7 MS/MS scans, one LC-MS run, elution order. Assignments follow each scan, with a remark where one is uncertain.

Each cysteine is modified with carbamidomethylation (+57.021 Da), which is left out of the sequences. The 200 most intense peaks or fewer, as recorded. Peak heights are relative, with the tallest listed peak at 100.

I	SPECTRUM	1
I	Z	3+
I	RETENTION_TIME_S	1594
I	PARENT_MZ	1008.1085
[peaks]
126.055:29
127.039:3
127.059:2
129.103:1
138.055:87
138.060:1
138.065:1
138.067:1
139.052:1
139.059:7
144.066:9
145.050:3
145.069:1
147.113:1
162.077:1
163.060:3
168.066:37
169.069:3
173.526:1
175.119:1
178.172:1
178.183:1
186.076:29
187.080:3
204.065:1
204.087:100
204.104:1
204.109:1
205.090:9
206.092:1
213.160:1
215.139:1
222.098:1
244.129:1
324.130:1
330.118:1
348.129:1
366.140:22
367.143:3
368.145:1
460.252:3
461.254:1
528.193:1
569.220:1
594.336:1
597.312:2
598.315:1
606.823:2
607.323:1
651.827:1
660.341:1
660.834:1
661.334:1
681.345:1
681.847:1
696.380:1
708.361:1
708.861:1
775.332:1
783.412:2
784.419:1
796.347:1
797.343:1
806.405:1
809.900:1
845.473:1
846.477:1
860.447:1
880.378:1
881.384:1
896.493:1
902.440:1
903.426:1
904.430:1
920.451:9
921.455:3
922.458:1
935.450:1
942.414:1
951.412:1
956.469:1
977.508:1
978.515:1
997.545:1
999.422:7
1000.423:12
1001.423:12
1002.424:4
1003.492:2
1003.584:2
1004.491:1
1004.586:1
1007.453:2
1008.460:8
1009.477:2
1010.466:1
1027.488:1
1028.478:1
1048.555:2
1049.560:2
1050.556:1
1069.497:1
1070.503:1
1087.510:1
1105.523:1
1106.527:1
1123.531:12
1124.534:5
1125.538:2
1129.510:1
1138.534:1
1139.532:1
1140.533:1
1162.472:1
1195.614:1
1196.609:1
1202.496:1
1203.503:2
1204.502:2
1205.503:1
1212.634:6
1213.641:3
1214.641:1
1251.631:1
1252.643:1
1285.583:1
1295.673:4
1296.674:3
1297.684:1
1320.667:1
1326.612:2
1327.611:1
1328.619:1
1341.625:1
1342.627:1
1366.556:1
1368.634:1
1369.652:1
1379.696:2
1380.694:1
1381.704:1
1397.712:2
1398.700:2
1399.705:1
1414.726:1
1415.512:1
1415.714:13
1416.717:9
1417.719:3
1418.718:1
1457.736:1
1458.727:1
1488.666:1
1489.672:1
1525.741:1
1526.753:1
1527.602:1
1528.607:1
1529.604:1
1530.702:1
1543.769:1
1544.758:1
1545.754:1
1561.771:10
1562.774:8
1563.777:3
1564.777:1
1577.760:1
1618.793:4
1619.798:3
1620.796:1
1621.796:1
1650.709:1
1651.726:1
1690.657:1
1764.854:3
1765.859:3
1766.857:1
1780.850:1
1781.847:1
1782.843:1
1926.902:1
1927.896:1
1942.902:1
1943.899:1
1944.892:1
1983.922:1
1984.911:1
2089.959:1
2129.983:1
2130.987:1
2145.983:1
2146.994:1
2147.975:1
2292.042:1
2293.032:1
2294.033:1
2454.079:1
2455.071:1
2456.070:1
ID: N[Glycan:HexNAc5Hex4Fuc1]TTISVHPSTR
How sure: 90%
Elemental formula: C120H200N22O67
Bonds covered: 3 of 10
Identified fragments:
204.087 → HexNAc
138.055 → HexNAc fragment
168.066 → HexNAc-2H2O
186.076 → HexNAc-H2O
366.140 → HexHexNAc
1415.714 → Y1
1561.771 → Y1+Fuc
1416.717 → Y1 13C
205.090 → HexNAc 13C
144.066 → HexNAc fragment
920.451 → b9-NH3
1562.774 → Y1+Fuc 13C
1212.634 → Y0
1618.793 → Y2
169.069 → HexNAc-2H2O 13C
367.143 → HexHexNAc 13C
460.252 → y4
1417.719 → Y1 13C2
1213.641 → Y0 13C
1563.777 → Y1+Fuc 13C2
921.455 → b9-NH3 13C
1619.798 → Y2 13C
1764.854 → Y2+Fuc
187.080 → HexNAc-H2O 13C
1765.859 → Y2+Fuc 13C
597.312 → y5
783.412 → y7
606.823 → Y0²⁺
1620.796 → Y2 13C2
1780.850 → Y3
1766.857 → Y2+Fuc 13C2
528.193 → Hex2HexNAc
206.092 → HexNAc 13C2
708.361 → Y1²⁺
607.323 → Y0²⁺ 13C
598.315 → y5 13C
1781.847 → Y3 13C
1214.641 → Y0 13C2
784.419 → y7 13C
1564.777 → Y1+Fuc 13C3
368.145 → HexHexNAc 13C2
708.861 → Y1²⁺ 13C
922.458 → b9-NH3 13C2
215.139 → int. TI
1782.843 → Y3 13C2
1418.718 → Y1 13C3
145.069 → HexNAc fragment 13C
1621.796 → Y2 13C3
461.254 → y4 13C

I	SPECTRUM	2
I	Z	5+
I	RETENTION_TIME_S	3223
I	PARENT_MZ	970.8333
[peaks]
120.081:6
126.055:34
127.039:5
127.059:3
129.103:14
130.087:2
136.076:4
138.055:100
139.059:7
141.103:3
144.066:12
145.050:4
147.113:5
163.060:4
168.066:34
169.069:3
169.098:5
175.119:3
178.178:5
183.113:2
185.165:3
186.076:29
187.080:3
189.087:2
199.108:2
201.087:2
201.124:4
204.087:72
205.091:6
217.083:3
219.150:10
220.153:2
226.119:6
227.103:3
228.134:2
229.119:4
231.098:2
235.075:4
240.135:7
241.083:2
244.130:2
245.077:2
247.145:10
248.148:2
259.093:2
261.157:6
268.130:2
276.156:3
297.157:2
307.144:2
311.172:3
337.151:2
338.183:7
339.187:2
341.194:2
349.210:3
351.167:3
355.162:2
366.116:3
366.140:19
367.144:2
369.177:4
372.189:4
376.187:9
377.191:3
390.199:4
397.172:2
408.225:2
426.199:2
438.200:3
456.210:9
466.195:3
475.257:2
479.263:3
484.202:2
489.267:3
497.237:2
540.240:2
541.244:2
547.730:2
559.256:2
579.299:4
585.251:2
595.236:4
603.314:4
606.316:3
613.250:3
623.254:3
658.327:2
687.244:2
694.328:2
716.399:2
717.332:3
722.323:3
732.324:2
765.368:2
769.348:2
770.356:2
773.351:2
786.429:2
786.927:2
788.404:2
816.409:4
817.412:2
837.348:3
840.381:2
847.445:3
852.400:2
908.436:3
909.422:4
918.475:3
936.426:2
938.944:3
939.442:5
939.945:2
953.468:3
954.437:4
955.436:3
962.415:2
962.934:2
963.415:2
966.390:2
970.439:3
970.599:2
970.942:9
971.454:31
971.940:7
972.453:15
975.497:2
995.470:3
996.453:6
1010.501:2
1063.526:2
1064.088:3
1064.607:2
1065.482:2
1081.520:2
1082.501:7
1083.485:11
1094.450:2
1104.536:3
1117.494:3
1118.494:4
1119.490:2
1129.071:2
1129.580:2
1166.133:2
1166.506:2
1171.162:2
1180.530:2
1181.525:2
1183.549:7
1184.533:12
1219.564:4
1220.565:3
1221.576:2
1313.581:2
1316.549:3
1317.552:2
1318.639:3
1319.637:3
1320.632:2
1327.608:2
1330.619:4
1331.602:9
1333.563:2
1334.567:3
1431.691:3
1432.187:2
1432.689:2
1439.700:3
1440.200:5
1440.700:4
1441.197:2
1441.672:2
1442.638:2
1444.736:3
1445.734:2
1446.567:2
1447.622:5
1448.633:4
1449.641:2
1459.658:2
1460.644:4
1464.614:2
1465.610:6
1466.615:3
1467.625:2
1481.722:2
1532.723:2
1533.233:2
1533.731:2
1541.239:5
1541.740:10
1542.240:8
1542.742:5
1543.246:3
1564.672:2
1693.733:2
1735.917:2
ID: VFFGEHVHGATINFTMENQIHQHGK plus an N-glycan near 1972 Da; its composition is open
How sure: 90%
Identified fragments:
138.055 → HexNAc fragment
204.087 → HexNAc
168.066 → HexNAc-2H2O
186.076 → HexNAc-H2O
366.140 → HexHexNAc
129.103 → y1-H2O
144.066 → HexNAc fragment
1541.740 → Y1²⁺ 13C
219.150 → a2
247.145 → b2
1542.240 → Y1²⁺ 13C2
139.059 → HexNAc fragment 13C
205.091 → HexNAc 13C
120.081 → F immonium
1542.742 → Y1²⁺ 13C3
1541.239 → Y1²⁺
1440.200 → Y0²⁺ 13C
147.113 → y1
816.409 → b7
1440.700 → Y0²⁺ 13C2
953.468 → b8
606.316 → y5
1439.700 → Y0²⁺
717.332 → b6
169.069 → HexNAc-2H2O 13C
847.445 → y7
187.080 → HexNAc-H2O 13C
1441.197 → Y0²⁺ 13C3
367.144 → HexHexNAc 13C
220.153 → a2 13C
130.087 → y1-NH3
248.148 → b2 13C
817.412 → b7 13C
228.134 → int. IN

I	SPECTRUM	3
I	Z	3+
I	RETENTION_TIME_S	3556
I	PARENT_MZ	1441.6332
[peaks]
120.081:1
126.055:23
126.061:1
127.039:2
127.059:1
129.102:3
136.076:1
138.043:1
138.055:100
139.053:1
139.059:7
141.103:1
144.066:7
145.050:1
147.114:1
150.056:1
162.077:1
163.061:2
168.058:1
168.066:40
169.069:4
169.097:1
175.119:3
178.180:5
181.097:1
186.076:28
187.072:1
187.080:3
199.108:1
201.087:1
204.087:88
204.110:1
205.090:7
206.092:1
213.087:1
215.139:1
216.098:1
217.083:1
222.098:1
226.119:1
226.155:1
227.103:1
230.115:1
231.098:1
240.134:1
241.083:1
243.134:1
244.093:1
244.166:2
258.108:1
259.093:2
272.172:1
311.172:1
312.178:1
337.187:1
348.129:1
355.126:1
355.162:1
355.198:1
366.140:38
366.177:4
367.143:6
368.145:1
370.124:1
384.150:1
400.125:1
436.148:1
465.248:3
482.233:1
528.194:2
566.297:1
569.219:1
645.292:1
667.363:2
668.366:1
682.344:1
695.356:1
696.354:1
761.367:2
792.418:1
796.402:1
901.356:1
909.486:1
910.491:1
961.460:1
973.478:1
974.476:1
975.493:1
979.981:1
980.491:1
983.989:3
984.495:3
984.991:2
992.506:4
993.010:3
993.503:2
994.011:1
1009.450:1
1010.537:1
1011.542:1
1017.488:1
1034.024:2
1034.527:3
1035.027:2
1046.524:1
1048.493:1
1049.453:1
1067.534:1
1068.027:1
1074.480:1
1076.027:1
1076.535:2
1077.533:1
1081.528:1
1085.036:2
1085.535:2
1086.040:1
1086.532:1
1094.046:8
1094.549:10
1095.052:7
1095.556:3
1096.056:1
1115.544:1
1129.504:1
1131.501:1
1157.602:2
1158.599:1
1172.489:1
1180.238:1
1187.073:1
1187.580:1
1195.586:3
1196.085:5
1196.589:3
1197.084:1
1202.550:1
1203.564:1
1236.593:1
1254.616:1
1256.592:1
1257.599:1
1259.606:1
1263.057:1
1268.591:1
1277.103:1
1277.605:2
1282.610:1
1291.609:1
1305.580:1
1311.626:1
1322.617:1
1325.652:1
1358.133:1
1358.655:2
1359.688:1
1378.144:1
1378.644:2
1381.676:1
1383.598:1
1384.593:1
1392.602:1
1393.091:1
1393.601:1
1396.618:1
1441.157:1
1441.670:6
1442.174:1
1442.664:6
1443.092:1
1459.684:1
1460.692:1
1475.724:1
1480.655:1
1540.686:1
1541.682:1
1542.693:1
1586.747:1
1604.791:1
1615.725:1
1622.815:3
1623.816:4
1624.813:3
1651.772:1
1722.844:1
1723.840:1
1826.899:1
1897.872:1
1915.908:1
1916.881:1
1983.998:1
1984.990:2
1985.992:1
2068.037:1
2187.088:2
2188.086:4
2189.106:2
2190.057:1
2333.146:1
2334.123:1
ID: VEHVTFNFTLENQIHR with an N-glycan of about 2337 Da, composition not settled, taking the precursor as the M+2 isotope peak
How sure: 90%
Identified fragments:
138.055 → HexNAc fragment
204.087 → HexNAc
168.066 → HexNAc-2H2O
366.140 → HexHexNAc
186.076 → HexNAc-H2O
1094.549 → Y1²⁺ 13C
1094.046 → Y1²⁺
144.066 → HexNAc fragment
1095.052 → Y1²⁺ 13C2
205.090 → HexNAc 13C
139.059 → HexNAc fragment 13C
367.143 → HexHexNAc 13C
1196.085 → Y2²⁺ 13C
2188.086 → Y1 13C
169.069 → HexNAc-2H2O 13C
366.177 → b3
992.506 → Y0²⁺
1095.556 → Y1²⁺ 13C3
1196.589 → Y2²⁺ 13C2
175.119 → y1
993.010 → Y0²⁺ 13C
465.248 → b4
187.080 → HexNAc-H2O 13C
1195.586 → Y2²⁺
2187.088 → Y1
2189.106 → Y1 13C2
528.194 → Hex2HexNAc
667.363 → y5
993.503 → Y0²⁺ 13C2
1157.602 → y9
796.402 → y6
994.011 → Y0²⁺ 13C3
1010.537 → y8
1197.084 → Y2²⁺ 13C3
312.178 → y2
206.092 → HexNAc 13C2
909.486 → y7
1011.542 → y8 13C
910.491 → y7 13C
1158.599 → y9 13C
368.145 → HexHexNAc 13C2
243.134 → int. LE
668.366 → y5 13C
216.098 → int. EN-CO
244.093 → int. EN
215.139 → int. TL

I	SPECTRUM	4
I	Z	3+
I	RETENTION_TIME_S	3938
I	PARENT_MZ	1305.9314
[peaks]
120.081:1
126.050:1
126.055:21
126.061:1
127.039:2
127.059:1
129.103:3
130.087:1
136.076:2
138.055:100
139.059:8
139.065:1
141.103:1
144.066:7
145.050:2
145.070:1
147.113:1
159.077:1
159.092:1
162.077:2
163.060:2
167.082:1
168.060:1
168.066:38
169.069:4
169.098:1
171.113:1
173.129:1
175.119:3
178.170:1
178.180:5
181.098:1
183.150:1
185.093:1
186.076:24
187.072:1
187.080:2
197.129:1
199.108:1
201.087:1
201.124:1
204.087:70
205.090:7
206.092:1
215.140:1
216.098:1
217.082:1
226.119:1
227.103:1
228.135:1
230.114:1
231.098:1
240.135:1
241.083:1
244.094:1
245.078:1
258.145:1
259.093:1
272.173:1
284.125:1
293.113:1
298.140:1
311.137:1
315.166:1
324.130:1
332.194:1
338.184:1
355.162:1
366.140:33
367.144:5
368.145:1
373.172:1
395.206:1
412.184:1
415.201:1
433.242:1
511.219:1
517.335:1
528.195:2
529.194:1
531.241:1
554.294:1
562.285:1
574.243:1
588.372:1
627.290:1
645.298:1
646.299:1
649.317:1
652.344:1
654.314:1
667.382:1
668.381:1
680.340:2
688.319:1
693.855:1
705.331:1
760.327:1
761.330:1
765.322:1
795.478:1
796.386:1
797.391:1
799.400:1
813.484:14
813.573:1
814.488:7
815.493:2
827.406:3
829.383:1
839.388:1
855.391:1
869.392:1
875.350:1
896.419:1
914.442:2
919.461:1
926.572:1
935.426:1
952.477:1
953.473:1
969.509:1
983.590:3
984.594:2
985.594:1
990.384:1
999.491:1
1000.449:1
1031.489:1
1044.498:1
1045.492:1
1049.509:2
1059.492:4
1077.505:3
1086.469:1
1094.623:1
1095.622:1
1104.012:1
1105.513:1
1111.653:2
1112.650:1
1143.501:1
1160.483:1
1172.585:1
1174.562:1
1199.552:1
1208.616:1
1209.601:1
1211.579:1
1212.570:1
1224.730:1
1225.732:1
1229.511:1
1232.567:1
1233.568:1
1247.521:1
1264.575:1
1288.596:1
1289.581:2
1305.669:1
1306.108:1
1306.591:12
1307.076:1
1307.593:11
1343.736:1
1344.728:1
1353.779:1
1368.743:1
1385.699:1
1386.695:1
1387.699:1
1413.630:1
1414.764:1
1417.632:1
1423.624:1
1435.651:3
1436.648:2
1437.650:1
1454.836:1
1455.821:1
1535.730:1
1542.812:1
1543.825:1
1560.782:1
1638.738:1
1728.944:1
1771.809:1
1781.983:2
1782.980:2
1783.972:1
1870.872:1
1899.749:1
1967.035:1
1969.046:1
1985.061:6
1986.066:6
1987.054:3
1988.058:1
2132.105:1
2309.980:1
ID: NNVTEIQGIPGAASGLIK with an N-glycan of about 2134 Da, composition not settled
How sure: 90%
Identified fragments:
138.055 → HexNAc fragment
204.087 → HexNAc
168.066 → HexNAc-2H2O
366.140 → HexHexNAc
186.076 → HexNAc-H2O
813.484 → y9
139.059 → HexNAc fragment 13C
144.066 → HexNAc fragment
814.488 → y9 13C
205.090 → HexNAc 13C
1986.066 → Y1 13C
1985.061 → Y1
367.144 → HexHexNAc 13C
169.069 → HexNAc-2H2O 13C
1987.054 → Y1 13C2
129.103 → y1-H2O
983.590 → y11
528.195 → Hex2HexNAc
1111.653 → y12
1781.983 → Y0
1782.980 → Y0 13C
815.493 → y9 13C2
187.080 → HexNAc-H2O 13C
984.594 → y11 13C
1454.836 → y15
952.477 → b9-NH3
969.509 → b9
1112.650 → y12 13C
147.113 → y1
1988.058 → Y1 13C3
226.119 → int. PGA
799.400 → b7
1224.730 → y13
368.145 → HexHexNAc 13C2
1225.732 → y13 13C
1783.972 → Y0 13C2
230.114 → int. AAS
231.098 → int. TE
240.135 → int. SGL-H2O
171.113 → int. GI
201.124 → int. VT
258.145 → int. SGL
216.098 → int. ASG
159.077 → int. AS
953.473 → b9-NH3 13C
985.594 → y11 13C2
206.092 → HexNAc 13C2
173.129 → int. VT-CO
315.166 → int. NVT
529.194 → Hex2HexNAc 13C
145.070 → HexNAc fragment 13C

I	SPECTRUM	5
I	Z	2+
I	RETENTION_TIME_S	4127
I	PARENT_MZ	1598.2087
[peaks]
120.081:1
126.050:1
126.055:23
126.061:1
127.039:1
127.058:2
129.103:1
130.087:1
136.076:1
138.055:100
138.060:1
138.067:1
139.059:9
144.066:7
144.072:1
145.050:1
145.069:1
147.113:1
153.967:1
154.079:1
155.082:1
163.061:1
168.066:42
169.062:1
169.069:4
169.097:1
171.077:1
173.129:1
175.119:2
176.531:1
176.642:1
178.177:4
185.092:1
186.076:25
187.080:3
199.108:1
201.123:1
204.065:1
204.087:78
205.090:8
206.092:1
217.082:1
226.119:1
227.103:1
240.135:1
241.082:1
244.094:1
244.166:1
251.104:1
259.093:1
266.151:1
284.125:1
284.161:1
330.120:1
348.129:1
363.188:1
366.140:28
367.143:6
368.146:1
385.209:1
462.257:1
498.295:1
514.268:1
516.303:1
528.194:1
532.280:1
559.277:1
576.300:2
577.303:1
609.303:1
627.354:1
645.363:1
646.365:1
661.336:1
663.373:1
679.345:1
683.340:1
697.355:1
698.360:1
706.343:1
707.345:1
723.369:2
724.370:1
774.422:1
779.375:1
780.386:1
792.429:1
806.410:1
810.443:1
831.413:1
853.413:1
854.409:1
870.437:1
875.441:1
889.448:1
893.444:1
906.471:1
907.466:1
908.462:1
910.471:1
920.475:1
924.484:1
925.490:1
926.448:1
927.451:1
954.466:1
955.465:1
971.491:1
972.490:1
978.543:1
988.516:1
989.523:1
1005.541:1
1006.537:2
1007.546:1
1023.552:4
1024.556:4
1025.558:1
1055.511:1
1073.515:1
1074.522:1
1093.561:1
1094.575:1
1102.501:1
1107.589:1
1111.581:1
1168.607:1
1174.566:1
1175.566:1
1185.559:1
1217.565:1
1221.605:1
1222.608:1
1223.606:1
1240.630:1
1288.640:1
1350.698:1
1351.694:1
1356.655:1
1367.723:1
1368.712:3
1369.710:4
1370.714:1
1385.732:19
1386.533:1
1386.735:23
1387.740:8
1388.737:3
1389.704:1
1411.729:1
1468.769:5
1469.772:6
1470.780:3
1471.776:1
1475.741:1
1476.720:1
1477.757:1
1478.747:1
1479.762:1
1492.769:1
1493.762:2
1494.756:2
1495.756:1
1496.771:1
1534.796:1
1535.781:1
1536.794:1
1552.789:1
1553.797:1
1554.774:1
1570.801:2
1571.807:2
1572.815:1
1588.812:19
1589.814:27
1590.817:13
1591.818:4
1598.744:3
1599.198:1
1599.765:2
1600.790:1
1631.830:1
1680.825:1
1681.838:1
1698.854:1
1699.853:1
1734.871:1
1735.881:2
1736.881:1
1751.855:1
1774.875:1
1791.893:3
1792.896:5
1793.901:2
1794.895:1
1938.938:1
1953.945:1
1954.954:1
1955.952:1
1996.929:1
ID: LSTLTFFN[Glycan:HexNAc5Hex4Fuc1]VSEK
How sure: 90%
Elemental formula: C134H215N19O69
Bonds covered: 6 of 11
Identified fragments:
138.055 → HexNAc fragment
204.087 → HexNAc
168.066 → HexNAc-2H2O
366.140 → HexHexNAc
1589.814 → Y1 13C
186.076 → HexNAc-H2O
1386.735 → Y0 13C
1588.812 → Y1
1385.732 → Y0
1590.817 → Y1 13C2
139.059 → HexNAc fragment 13C
1387.740 → Y0 13C2
205.090 → HexNAc 13C
144.066 → HexNAc fragment
367.143 → HexHexNAc 13C
1792.896 → Y2 13C
1023.552 → b9
1024.556 → b9 13C
1591.818 → Y1 13C3
169.069 → HexNAc-2H2O 13C
1791.893 → Y2
1388.737 → Y0 13C3
187.080 → HexNAc-H2O 13C
1793.901 → Y2 13C2
1735.881 → Y1+Fuc 13C
723.369 → y6
576.300 → y5
129.103 → y1-H2O
284.161 → b3-H2O
1736.881 → Y1+Fuc 13C2
907.466 → b8-NH3
925.490 → b8 13C
870.437 → y7
1734.871 → Y1+Fuc
924.484 → b8
971.491 → y8
1005.541 → b9-H2O
1025.558 → b9 13C2
724.370 → y6 13C
206.092 → HexNAc 13C2
972.490 → y8 13C
1794.895 → Y2 13C3
368.146 → HexHexNAc 13C2
145.069 → HexNAc fragment 13C
908.462 → b8-NH3 13C
217.082 → int. SE
577.303 → y5 13C

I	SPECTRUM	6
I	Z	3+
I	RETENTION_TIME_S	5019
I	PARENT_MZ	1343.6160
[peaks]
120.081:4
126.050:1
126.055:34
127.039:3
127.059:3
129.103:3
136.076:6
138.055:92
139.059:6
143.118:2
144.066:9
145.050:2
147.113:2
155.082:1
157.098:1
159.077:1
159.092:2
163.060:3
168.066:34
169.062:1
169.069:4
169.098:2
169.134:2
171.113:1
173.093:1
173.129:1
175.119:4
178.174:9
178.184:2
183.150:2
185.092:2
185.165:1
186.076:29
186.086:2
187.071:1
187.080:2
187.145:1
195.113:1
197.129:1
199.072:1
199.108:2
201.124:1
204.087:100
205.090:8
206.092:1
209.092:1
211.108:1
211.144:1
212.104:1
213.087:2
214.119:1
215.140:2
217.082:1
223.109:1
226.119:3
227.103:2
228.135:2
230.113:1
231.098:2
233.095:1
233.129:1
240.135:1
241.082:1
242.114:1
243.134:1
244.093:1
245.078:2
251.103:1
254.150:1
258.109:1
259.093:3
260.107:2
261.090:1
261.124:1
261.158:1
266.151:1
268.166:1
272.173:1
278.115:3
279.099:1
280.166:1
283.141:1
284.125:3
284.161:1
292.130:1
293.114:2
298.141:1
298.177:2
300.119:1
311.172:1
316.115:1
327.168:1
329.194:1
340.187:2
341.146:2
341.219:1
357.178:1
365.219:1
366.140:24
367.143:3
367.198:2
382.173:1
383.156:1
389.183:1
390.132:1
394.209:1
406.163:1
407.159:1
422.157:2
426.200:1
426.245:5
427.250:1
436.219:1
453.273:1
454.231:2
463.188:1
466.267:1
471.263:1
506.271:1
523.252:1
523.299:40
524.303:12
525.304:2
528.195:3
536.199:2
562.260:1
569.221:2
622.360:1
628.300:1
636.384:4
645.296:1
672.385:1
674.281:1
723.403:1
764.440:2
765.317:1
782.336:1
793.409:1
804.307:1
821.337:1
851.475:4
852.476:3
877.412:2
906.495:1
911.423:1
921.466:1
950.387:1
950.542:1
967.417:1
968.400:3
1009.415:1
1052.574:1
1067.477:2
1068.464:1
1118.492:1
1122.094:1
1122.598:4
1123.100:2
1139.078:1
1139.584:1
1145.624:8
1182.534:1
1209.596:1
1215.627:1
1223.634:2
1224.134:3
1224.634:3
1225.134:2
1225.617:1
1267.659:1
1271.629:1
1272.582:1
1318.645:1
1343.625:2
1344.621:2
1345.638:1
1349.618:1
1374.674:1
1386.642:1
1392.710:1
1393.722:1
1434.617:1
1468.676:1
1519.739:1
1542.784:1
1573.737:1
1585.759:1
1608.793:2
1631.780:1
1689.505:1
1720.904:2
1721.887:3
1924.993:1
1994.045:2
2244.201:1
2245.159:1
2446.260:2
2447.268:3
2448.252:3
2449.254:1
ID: not identified

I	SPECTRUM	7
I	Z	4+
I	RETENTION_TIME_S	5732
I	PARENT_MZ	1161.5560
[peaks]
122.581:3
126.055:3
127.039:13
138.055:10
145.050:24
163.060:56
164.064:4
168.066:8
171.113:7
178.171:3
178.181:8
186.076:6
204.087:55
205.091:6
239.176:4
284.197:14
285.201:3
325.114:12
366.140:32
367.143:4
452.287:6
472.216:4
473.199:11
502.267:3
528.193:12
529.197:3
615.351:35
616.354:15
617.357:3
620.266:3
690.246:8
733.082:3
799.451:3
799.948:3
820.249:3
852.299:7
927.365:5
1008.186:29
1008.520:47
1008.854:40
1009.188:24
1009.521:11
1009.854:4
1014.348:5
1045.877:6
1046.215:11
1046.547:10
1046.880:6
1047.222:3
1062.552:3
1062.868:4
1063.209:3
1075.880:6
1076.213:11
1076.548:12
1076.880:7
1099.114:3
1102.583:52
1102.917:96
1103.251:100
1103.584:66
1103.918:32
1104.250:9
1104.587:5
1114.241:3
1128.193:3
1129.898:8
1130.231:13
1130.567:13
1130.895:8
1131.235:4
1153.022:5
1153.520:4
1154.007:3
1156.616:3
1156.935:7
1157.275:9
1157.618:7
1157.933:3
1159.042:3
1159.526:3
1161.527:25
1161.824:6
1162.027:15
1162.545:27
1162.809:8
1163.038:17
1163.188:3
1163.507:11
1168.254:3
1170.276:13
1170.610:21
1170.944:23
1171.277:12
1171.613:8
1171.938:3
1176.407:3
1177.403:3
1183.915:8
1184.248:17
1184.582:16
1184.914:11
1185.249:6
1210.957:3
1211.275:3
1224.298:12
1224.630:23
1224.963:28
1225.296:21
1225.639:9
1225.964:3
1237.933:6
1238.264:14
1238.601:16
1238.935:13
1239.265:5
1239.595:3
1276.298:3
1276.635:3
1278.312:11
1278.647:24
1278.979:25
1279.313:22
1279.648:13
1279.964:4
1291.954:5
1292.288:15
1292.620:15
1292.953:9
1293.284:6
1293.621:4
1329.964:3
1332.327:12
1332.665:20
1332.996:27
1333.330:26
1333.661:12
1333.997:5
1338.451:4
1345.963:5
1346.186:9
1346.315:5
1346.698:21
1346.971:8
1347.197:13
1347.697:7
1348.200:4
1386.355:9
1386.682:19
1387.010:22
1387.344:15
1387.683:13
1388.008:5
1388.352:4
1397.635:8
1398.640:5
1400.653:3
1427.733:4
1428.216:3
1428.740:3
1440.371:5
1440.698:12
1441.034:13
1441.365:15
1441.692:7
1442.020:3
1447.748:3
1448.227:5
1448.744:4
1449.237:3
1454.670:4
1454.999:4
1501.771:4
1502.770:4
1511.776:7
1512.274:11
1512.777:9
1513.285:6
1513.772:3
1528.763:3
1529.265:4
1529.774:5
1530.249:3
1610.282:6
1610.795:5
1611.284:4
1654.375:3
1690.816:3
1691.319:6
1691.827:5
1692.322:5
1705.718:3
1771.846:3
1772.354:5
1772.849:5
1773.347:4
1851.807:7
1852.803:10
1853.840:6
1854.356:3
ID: no confident match

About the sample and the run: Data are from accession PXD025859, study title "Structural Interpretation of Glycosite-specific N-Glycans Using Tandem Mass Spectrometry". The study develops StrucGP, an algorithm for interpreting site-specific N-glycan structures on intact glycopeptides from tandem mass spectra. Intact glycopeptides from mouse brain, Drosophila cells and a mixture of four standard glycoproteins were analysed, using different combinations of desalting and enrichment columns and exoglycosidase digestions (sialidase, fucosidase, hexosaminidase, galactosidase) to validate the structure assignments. Sample details: organism: Mus musculus; material: brain; treatment: sialidase. Peptides were produced with trypsin as the protease. Instrument: Orbitrap Fusion Lumos (fragmentation by HCD).